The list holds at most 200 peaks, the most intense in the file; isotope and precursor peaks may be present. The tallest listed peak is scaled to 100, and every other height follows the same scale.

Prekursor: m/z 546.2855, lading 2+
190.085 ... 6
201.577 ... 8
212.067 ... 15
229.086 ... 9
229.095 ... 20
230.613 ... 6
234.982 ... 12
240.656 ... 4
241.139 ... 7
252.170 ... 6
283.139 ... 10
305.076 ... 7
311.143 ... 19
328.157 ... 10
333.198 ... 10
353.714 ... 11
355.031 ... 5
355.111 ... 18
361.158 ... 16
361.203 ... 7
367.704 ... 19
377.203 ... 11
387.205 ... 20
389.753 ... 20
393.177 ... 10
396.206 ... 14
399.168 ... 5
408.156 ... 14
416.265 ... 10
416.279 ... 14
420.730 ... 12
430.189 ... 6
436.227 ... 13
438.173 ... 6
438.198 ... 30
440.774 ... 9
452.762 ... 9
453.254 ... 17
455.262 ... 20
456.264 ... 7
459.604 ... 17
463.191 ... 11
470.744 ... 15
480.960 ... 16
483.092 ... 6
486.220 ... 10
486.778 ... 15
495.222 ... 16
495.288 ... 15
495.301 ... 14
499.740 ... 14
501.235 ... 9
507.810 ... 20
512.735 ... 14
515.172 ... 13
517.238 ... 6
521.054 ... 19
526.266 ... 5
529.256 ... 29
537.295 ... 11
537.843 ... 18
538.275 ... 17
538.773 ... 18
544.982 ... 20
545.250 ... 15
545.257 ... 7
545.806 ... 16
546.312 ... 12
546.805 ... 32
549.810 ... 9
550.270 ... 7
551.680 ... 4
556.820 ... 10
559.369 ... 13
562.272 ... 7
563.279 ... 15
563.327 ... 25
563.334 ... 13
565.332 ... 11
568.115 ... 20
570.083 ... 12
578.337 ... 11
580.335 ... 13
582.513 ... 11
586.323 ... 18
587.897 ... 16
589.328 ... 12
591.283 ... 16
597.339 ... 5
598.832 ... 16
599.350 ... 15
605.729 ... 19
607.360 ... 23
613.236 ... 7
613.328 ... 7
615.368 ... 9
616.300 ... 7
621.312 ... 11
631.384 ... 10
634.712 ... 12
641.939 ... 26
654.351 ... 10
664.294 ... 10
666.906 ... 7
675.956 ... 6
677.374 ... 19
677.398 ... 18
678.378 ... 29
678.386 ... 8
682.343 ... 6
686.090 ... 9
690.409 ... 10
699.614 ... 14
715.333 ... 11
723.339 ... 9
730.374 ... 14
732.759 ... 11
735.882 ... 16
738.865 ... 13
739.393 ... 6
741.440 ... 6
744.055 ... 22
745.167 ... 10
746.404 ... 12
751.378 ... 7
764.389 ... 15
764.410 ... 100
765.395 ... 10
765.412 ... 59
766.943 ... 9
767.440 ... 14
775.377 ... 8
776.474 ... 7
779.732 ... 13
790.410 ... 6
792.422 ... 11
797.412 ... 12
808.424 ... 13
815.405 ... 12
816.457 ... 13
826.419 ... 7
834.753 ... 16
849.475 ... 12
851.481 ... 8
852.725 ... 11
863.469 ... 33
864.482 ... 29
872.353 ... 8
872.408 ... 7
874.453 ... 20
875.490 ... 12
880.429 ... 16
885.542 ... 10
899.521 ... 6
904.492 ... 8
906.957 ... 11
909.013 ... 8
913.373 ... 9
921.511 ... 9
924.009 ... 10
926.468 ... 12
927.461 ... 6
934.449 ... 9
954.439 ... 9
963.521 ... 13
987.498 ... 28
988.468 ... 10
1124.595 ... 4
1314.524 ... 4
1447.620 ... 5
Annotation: 416.265: y(4), 563.327: y(5) +F, 677.374: y(6) +N, 764.410: y(7) +S, 863.469: y(8) +V, 229.095: b(2) +NN, 328.157: b(3) +V, 746.404: y(7)-18, 212.067: b(2)-17, 872.408: b(8)-17, 765.412: y(7)+i
Putative peptide: NNVSNFGRLA (99%)
Modified residues: none
Molecular formula: C46H74N16O15
Monoisotopic mass: 1090.5520 Da
Backbone bonds with an ion: 5 of 9
Observed mass: 1090.556 Da
Order not fixed by the main ion series: G7-A10

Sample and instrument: Biological source: Mus musculus. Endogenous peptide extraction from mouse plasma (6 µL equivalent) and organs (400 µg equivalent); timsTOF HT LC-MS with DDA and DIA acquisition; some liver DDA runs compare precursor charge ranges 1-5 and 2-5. Sample details: material: cerebellum; extract: endogenous peptide extract. The spectra come from peptides that were not subjected to protease digestion. Instrument of acquisition: timsTOF HT.